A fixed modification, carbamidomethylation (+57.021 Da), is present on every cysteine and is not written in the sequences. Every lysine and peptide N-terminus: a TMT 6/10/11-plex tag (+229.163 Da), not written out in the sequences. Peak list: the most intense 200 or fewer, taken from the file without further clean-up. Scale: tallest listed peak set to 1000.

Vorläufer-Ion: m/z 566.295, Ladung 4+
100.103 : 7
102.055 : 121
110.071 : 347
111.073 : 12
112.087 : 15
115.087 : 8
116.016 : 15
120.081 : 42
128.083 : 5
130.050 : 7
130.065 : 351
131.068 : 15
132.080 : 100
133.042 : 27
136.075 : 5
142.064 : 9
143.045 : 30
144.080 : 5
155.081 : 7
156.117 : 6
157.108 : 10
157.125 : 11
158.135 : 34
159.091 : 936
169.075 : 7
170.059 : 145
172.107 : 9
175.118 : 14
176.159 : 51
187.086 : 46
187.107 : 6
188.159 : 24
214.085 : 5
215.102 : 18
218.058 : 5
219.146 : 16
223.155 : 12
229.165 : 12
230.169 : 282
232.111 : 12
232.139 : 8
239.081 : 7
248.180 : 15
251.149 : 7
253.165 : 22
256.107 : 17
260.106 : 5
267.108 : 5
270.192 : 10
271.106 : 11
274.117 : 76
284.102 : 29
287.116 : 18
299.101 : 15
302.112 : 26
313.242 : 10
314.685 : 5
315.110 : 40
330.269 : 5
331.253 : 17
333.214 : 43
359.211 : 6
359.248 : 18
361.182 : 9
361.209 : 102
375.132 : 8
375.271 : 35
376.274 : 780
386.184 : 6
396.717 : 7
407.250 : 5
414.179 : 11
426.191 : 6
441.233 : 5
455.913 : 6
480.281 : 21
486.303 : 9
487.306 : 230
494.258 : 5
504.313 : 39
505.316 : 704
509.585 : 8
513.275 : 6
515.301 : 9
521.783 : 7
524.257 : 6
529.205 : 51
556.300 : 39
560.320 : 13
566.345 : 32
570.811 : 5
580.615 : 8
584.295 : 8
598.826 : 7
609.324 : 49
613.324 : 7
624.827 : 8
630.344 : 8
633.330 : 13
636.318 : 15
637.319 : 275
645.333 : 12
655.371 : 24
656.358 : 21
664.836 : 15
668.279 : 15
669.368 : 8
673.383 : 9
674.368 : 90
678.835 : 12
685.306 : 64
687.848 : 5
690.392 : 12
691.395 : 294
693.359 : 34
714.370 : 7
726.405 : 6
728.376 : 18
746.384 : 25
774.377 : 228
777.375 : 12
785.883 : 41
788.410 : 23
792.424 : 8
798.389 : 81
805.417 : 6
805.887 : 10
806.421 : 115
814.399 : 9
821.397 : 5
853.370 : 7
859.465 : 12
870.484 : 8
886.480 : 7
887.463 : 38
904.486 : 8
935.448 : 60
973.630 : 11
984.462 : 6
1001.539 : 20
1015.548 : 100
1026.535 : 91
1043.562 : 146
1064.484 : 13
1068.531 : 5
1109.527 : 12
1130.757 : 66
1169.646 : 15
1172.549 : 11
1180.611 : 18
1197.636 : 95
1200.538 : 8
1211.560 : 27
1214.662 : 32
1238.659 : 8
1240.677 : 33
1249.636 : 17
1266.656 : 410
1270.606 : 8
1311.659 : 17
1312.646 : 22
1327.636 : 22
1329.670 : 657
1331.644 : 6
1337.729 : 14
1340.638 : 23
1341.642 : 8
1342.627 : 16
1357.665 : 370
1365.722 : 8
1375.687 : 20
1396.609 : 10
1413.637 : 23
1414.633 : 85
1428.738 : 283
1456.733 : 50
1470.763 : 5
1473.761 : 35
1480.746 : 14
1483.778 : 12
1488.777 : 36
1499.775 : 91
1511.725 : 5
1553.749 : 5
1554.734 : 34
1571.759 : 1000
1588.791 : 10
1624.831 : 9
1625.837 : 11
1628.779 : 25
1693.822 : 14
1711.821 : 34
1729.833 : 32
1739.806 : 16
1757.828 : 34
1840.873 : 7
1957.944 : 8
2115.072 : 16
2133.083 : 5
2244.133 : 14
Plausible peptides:
  MFEHIRPGCVDWEK: 99%
Modified residues: only the fixed ones | Formula: C96[13C]8H158N24[15N]2O26S2 | Intensity explained: 71% | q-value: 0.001 | Protein match: Uncharacterized protein (NEMVEDRAFT_v1g167354, A7S7E1) | Organism: Nematostella vectensis | Precursor neutral mass: 2261.151 Da
Fragment assignments: 376.274 is y1, 505.316 is y2, 253.165 is y2^2, 691.395 is y3, 806.421 is y4, 1375.687 is y9, 1488.777 is y10, 1625.837 is y11, 361.209 is b1, 637.319 is b3, 774.377 is b4, 887.463 is b5, 1043.562 is b6, 570.811 is b7^2, 1197.636 is b8, 1357.665 is b9, 1456.733 is b10, 1571.759 is b11, 1757.828 is b12, 359.248 is y1-NH3, 487.306 is y2-H2O, 673.383 is y3-H2O, 674.368 is y3-NH3, 788.410 is y4-H2O, 524.257 is y6-H2O^2, 1470.763 is y10-H2O, 1026.535 is b6-NH3, 513.275 is b6-H2O^2, 1180.611 is b8-NH3, 1340.638 is b9-NH3, 1553.749 is b11-H2O, 1554.734 is b11-NH3, 777.375 is b11-H2O^2, 333.214 is a1, 480.281 is a2, 609.324 is a3, 746.384 is a4, 859.465 is a5, 1169.646 is a8, 1329.670 is a9, 1428.738 is a10, 1729.833 is a12, 155.081 is int. PG, 187.107 is int. VD-CO, 215.102 is int. VD, 218.058 is int. GC, 223.155 is int. HI-CO, 232.111 is int. CV-CO, 251.149 is int. HI, 260.106 is int. CV, 267.108 is int. EH, 270.192 is int. IR, 274.117 is int. DW-CO, 302.112 is int. DW, 315.110 is int. PGC, 375.132 is int. CVD, 407.250 is int. HIR, 414.179 is int. PGCV, 529.205 is int. PGCVD, 102.055 is immonium E, 110.071 is immonium H, 112.087 is immonium R-NH3, 120.081 is immonium F, 133.042 is immonium C(cam), 159.091 is immonium W, 230.169 is whole tag, 111.073 is immonium H iso1, 1341.642 is b9-NH3 iso1

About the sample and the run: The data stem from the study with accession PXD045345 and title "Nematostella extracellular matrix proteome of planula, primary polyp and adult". Sampled organism(s): Nematostella vectensis. Conditions of this sample: material: decellularized mesoglea (extracellular matrix). Proteolysis was carried out with trypsin. MS/MS acquired on Q Exactive.